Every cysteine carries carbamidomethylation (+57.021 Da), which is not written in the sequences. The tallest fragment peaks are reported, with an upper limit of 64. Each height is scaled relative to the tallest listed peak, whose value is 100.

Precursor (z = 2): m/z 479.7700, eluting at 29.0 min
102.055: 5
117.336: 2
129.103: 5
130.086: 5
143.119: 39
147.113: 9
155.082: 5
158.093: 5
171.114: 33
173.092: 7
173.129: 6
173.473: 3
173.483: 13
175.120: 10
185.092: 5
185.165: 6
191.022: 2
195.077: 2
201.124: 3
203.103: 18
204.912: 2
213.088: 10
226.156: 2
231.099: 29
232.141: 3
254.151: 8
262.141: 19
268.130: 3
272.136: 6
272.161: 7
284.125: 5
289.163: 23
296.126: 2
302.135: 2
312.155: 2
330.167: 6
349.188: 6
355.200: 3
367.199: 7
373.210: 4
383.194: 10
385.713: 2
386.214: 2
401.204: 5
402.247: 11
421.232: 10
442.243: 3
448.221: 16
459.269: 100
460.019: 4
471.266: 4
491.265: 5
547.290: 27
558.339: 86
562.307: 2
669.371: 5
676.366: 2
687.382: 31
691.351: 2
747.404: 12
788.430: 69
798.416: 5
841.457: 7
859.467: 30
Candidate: VATEVGLGGR (99%)
Molecular formula: C40H71N13O14; Calculated mass: 957.5243 Da; Precursor mass error: +1.1 ppm; Cleavages seen: 9 of 9; Source protein: Pyruvate:ferredoxin oxidoreductase (poR, Q726T1); Species: Nitratidesulfovibrio vulgaris; Order not shown by the fragments: none
Peak assignments: 175.120: y1; 232.141: y2; 289.163: y3; 402.247: y4; 459.269: y5; 558.339: y6; 687.382: y7; 788.430: y8; 859.467: y9; 171.114: b2; 272.161: b3; 401.204: b4; 158.093: y1-NH3; 272.136: y3-NH3; 442.243: y5-NH3; 669.371: y7-H2O; 385.713: y8-H2O^2+; 841.457: y9-H2O; 421.232: y9-H2O^2+; 254.151: b3-H2O; 383.194: b4-H2O; 143.119: a2; 373.210: a4; 155.082: int AT-H2O; 173.092: int AT; 203.103: int TE-CO; 213.088: int TE-H2O; 231.099: int TE; 284.125: int ATE-H2O; 302.135: int ATE; 312.155: int TEV-H2O; 330.167: int TEV; 102.055: immonium E

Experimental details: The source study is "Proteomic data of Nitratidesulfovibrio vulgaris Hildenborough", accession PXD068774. Sample organism: Nitratidesulfovibrio vulgaris str. Hildenborough. Experimental condition: strain: Hildenborough DSM 644; material: whole cell pellet; treatment: no sulfamethoxazole; dose: 0 µM; medium: hydrogen, acetate, sulfate; time: day 31, late stationary phase; extract: tryptic digest of crude extract. The protease here was trypsin. Note that the data were acquired on Orbitrap Fusion with HCD fragmentation.